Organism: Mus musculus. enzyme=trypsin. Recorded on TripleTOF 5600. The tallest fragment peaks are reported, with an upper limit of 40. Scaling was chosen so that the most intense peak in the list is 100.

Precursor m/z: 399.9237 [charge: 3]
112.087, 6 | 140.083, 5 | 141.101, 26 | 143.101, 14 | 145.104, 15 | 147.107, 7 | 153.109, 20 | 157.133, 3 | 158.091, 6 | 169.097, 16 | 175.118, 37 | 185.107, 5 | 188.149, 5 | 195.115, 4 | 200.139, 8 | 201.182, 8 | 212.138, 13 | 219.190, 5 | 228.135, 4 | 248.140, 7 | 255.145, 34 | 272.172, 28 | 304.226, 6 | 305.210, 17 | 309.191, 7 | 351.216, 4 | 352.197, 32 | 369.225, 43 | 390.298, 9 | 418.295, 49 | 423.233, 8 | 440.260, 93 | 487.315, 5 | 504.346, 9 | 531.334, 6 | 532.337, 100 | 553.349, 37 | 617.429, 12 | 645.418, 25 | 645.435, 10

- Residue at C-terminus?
  R = arginine.

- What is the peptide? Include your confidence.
  [iTRAQ8plex]-INLIAPPR
Match probability: 99%
Also possible: none

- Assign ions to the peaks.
  175.118 (y1 +R); 272.172 (y2 +P); 369.225 (y3 +P); 440.260 (y4 +A); 553.349 (y5 +I); 418.295 (b1 +[iTRAQ8plex]-I); 532.337 (b2 +N); 645.418 (b3 +L); 158.091 (y1-NH3); 255.145 (y2-NH3); 352.197 (y3-NH3); 423.233 (y4-NH3); 390.298 (a1); 504.346 (a2); 617.429 (a3); 141.101 (internal AP-CO); 169.097 (internal AP); 200.139 (internal NL-CO); 228.135 (internal NL); 112.087 (R-NH3 immonium); 305.210 (tag ion)

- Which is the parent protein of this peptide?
  Eukaryotic translation initiation factor 2 subunit 1 (Eif2s1, Q6ZWX6), residues 227 to 234.

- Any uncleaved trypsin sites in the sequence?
  No site was missed.